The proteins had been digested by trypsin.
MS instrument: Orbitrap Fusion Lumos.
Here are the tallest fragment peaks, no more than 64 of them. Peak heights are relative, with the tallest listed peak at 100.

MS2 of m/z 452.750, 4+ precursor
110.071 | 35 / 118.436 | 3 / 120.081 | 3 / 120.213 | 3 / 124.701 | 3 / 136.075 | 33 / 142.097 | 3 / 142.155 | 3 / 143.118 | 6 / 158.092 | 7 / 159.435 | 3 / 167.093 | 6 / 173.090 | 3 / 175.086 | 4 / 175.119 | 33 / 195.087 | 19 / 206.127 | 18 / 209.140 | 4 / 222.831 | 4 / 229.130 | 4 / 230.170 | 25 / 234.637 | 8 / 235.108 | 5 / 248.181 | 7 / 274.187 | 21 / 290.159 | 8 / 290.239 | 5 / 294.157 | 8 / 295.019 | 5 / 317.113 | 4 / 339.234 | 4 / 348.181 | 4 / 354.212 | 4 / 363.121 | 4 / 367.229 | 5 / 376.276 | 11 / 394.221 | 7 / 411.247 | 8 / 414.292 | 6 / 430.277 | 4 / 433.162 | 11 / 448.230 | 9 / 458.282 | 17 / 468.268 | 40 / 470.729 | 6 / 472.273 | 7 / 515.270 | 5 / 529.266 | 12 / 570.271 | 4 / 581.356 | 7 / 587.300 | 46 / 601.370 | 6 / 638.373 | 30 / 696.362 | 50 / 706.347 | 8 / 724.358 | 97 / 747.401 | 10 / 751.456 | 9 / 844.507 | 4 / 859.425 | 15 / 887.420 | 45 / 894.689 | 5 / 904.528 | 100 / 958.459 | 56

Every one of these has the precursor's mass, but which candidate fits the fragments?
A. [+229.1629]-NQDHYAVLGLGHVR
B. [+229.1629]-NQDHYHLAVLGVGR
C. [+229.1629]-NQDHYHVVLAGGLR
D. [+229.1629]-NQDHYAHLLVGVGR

The answer is A.

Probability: 0.99
Matched peaks:
904.528,y9-NH3
724.358,b4
958.459,b6
696.362,a4
587.300,b3
887.420,b5
468.268,y4
110.071,immonium H
175.119,y1
136.075,immonium Y
638.373,y6
230.170,cleaved tag
274.187,y2
195.087,int(GH)
206.127,y3++
859.425,a5
529.266,b7++
751.456,y7
294.157,int(GHV)
234.637,y4++
706.347,b4-H2O
411.247,y3
394.221,y3-NH3
158.092,y1-NH3
472.273,b2
581.356,y5
470.729,b6-H2O++
167.093,int(GH-CO)
235.108,int(YA)
570.271,b3-NH3